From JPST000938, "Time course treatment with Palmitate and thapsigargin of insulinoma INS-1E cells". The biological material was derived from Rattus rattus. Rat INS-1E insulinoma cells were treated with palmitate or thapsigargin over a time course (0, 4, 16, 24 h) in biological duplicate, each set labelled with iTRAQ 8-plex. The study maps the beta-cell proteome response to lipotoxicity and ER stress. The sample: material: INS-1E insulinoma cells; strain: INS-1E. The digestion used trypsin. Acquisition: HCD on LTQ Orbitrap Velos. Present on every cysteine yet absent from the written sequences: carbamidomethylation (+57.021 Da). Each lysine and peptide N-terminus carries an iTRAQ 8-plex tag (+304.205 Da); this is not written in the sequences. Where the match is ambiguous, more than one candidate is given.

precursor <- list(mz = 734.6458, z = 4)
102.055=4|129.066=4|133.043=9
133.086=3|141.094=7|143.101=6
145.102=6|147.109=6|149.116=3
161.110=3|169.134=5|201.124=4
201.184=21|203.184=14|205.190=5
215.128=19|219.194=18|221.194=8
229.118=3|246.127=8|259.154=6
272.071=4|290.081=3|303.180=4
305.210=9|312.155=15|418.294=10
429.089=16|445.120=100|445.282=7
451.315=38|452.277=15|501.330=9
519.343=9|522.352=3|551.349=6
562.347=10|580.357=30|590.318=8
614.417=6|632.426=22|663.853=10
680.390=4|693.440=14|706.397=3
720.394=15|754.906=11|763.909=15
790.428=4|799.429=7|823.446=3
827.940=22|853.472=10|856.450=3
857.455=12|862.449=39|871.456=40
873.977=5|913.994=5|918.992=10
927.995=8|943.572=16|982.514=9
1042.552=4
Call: FVEVERDFLSAGSLVECLEK
Match probability: 99%
Elemental formula: C117[13C]14H211N31[15N]2O40S
Bonds covered: 16 of 19
Observed mass: 2934.554 Da
Residues the ladder does not order: V4-D7
Fragment ions:
451.315 → y1
580.357 → y2
693.440 → y3
853.472 → y4
982.514 → y5
452.277 → b1
551.349 → b2
680.390 → b3
590.318 → b7^2+
663.853 → b8^2+
720.394 → b9^2+
763.909 → b10^2+
799.429 → b11^2+
827.940 → b12^2+
871.456 → b13^2+
927.995 → b14^2+
562.347 → y2-18
754.906 → b10-18^2+
790.428 → b11-18^2+
862.449 → b13-18^2+
918.992 → b14-18^2+
129.066 → int. AG
201.124 → int. LS
229.118 → int. VE
272.071 → int. EC-18
290.081 → int. EC
102.055 → imm(E)
133.043 → imm(C(cam))
305.210 → whole tag